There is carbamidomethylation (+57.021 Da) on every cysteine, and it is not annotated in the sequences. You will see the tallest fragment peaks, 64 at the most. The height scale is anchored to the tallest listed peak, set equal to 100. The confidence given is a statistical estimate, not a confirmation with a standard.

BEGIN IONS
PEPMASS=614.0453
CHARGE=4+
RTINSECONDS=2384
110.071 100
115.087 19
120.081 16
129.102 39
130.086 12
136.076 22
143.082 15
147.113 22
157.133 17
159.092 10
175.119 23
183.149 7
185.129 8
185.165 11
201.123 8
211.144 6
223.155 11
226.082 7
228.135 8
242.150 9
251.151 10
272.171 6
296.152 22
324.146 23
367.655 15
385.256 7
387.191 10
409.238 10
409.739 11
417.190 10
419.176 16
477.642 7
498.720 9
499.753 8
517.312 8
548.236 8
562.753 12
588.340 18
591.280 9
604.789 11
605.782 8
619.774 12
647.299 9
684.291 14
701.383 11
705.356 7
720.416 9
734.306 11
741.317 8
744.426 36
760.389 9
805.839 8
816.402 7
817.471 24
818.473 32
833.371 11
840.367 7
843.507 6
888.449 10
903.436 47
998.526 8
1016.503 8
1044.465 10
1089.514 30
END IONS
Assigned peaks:
147.113 → y1+ +K
588.340 → y5+
744.426 → y7+ +GV
843.507 → y8+ +V
251.151 → b2+ +HI
734.306 → b6+
367.655 → b6++
833.371 → b7+ +V
417.190 → b7++
498.720 → b8++ +Y
562.753 → b9++ +Q
619.774 → b10++ +N
684.291 → b11++ +E
741.317 → b12++ +N
805.839 → b13++ +E
1089.514 → b19++
129.102 → y1-H2O+
130.086 → y1-NH3+
387.191 → y3-NH3+
223.155 → a2+
157.133 → internal AL-CO
185.129 → internal AL
228.135 → internal GVA
242.150 → internal LQ
110.071 → immonium H
136.076 → immonium Y
Proposed peptide: HIDCAHVYQNENEVGVALQEK
Match confidence: near certain, 99%
Mods: only the fixed ones
Theoretical neutral mass: 2452.1441 Da
Bond coverage: 13 of 20
Protein: Aldo-keto reductase family 1 member B1 (AKR1B1, P15122)
Residues: 42-62
Measured neutral mass: 2452.152 Da

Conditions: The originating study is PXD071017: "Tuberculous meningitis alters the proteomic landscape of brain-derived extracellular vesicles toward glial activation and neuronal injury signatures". Taxonomy: Oryctolagus cuniculus. Conditions of this sample: material: brain-derived extracellular vesicles. Protein cleavage by trypsin. Mass spectrometer used: Orbitrap Exploris 240.